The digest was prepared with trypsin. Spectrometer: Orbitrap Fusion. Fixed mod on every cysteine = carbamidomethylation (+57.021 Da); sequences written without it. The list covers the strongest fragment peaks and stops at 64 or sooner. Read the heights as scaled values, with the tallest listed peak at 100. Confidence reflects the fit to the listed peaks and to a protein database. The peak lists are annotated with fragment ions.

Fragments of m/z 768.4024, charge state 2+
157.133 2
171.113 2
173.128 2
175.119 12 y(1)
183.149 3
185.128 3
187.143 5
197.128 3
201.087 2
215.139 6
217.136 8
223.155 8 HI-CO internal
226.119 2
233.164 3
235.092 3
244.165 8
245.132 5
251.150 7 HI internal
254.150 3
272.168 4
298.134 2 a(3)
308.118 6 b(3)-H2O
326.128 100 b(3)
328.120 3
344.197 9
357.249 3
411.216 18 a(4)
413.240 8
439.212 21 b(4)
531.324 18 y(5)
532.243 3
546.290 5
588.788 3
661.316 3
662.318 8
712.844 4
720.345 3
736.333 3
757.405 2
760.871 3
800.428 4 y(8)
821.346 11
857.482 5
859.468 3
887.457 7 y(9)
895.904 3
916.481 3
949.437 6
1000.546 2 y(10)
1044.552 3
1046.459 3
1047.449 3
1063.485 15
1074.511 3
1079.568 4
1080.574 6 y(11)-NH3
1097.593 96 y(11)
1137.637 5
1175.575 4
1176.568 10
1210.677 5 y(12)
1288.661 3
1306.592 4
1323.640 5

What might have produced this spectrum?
{"MGHIPISGPDGSLVR": "high, 99%"}
Likely co-fragmented peptide: LTFLNKCDELER (2+, m/z 769.39): 215.139 b(2); 546.290 y(4); 661.316 y(5); 821.346 y(6); 949.437 y(7); 1063.485 y(8); 1176.568 y(9); 1323.640 y(10)